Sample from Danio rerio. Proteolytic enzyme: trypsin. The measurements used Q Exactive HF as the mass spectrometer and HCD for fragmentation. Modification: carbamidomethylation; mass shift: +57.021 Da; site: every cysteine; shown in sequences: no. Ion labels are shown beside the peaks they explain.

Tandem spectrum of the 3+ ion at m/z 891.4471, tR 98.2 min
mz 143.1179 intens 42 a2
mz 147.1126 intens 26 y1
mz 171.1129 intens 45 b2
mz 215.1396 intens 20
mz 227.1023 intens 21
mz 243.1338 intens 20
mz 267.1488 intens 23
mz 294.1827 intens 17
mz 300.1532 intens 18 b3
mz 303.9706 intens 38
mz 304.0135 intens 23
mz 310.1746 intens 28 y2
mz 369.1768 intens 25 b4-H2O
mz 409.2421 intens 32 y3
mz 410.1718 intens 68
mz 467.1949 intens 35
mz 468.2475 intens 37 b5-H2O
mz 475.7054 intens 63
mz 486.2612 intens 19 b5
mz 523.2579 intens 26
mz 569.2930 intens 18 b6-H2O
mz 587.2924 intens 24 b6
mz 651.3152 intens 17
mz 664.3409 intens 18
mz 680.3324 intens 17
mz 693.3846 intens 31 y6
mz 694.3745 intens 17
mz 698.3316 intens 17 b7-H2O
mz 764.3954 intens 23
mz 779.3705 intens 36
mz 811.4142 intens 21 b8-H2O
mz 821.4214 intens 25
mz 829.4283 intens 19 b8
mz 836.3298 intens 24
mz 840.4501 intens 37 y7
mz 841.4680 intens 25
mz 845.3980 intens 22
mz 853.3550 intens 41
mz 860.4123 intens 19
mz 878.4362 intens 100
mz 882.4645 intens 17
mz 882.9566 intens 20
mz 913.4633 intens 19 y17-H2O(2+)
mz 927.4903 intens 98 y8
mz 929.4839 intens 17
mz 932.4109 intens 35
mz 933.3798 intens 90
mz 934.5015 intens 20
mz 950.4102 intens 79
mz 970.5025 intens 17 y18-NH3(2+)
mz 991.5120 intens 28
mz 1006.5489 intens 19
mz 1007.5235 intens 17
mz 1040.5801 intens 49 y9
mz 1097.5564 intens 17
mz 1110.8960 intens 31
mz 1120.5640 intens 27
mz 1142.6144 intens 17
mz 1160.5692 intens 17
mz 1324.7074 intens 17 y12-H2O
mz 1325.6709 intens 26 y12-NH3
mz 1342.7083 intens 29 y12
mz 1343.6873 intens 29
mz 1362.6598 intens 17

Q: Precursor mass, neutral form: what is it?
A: 2671.319 Da = 3 × (m/z − 1.00728).

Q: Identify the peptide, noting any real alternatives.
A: {"GIESVTELDGDTISNTLSFNGIVYK": 0.99}